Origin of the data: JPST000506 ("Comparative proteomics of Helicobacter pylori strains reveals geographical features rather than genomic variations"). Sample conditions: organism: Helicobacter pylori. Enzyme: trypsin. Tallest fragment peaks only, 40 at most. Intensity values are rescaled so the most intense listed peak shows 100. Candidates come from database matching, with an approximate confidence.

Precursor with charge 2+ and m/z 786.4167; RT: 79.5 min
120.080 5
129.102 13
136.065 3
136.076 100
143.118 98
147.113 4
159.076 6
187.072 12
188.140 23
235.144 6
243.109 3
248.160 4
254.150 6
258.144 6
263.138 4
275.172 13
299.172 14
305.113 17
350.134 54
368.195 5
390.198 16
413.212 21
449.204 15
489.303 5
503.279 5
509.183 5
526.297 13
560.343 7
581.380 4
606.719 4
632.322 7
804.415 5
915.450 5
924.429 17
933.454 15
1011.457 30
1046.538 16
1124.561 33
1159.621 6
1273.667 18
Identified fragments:
ion	m/z
y1-H2O	129.102
a1	143.118
y1	147.113
y2	248.160
b2	299.172
b3	413.212
y4	489.303
b4	526.297
y5	560.343
y7	804.415
y8-H2O	915.450
y8	933.454
y9	1046.538
y10	1159.621
y11	1273.667
Likeliest peptide: [Carbamidomethyl]-IQNLLEEDALQTK
Confidence: fair
Observed mass: 1570.819 Da